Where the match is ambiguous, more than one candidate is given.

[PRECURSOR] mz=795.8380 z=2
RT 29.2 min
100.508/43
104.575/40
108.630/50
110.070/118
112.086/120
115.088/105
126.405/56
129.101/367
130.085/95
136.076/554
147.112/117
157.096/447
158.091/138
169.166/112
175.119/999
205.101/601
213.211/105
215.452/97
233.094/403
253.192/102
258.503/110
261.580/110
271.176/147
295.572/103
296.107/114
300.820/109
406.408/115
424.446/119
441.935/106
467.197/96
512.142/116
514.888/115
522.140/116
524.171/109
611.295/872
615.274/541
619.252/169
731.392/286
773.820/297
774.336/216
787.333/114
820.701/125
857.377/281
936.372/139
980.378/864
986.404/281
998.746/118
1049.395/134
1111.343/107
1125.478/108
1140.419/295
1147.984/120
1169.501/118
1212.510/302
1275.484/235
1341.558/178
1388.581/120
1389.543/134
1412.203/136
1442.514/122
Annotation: 175.119 = y1+, 611.295 = y4+, 986.404 = y7+, 615.274 = y9++, 233.094 = b2+, 980.378 = b8+, 1140.419 = b9+, 158.091 = y1-NH3+, 271.176 = y2-NH3+, 1125.478 = y8-NH3+, 1212.510 = y9-NH3+, 1341.558 = y10-NH3+, 205.101 = a2+, 787.333 = p-NH3++, 112.086 = immonium R-NH3, 136.076 = immonium Y
Proposed sequence: TMESREMDC[Carbamidomethyl]YLR (almost certain, 99%)
Modified residues: carbamidomethylation on C9
Molecular formula: C63H103N19O23S3
Calculated monoisotopic mass: 1589.6636 Da
Precursor error: -1.4 ppm
Cleavages seen: 6 of 11
Neutral mass: 1589.661 Da

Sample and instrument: The sample: run type: standard. Frag. method: HCD. These are synthetic peptides, not a digest.